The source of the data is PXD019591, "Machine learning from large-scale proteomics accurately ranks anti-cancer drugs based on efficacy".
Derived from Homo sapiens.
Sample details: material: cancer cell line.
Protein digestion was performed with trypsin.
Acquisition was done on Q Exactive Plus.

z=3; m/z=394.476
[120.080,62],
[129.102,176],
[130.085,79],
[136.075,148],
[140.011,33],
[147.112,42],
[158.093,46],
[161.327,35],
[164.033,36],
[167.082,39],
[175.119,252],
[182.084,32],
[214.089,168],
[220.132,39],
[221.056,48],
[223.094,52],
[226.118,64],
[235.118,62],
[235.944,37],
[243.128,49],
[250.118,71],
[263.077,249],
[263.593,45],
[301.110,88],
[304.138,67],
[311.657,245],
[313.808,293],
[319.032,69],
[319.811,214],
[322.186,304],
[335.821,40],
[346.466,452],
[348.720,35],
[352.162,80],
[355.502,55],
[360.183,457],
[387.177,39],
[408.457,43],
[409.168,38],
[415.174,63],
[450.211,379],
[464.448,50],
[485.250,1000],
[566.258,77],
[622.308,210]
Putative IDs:
#1 S[Phospho]QS[Phospho]PHYFR, 99%
Modifications: phosphorylation on S1 and phosphorylation on S3
Formula: C46H66N14O19P2
Calculated mass: 1180.4104 Da
Matched intensity: 47%
Observed mass: 1180.406 Da
Assigned peaks: 485.250 -> y3 | 360.183 -> y5(2+) | 322.186 -> y2 | 175.119 -> y1 | 311.657 -> y4(2+) | 622.308 -> y4 | 136.075 -> imm Y | 120.080 -> imm F | 235.118 -> internal PH | 243.128 -> y3(2+) | 158.093 -> y1-NH3 | 140.011 -> a1